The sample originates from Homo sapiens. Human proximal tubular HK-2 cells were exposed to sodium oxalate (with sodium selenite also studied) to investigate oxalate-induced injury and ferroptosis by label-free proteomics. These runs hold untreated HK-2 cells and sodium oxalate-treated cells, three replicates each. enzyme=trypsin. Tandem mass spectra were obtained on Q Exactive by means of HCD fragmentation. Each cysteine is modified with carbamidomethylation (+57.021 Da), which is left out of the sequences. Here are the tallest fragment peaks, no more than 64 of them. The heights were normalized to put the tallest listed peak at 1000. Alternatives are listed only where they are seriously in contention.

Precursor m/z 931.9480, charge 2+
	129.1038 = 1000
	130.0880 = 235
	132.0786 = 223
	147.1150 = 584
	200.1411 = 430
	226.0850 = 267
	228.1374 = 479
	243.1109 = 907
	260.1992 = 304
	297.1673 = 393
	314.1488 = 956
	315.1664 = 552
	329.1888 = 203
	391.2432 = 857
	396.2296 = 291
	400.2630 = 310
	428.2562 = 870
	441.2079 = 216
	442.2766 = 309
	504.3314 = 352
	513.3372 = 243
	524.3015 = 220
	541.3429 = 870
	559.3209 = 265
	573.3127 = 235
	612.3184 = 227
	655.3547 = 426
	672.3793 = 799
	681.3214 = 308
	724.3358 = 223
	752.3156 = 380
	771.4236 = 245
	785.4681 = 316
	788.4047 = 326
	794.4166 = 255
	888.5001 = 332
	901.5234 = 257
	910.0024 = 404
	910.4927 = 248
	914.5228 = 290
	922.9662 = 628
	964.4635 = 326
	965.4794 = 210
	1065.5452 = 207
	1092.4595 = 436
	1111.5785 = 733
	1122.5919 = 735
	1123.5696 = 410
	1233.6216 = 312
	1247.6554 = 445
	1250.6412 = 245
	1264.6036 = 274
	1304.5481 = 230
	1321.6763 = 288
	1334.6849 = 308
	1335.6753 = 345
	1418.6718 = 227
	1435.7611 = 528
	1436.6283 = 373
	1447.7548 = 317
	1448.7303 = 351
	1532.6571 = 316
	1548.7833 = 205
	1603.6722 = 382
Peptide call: MN(-nh3)GTLDHPDQPDLDAIK
Est. probability: 0.35
Neutral mass: 1861.881 Da
Explained peaks:
147.12: y1+
260.20: y2+
1111.58: y10+
752.32: b7+
1092.46: b10+
1304.55: b12+
1532.66: b14+
1603.67: b15+
129.10: y1-H2O+
130.09: y1-NH3+
428.26: y4-H2O+
541.34: y5-H2O+
441.21: int PDLD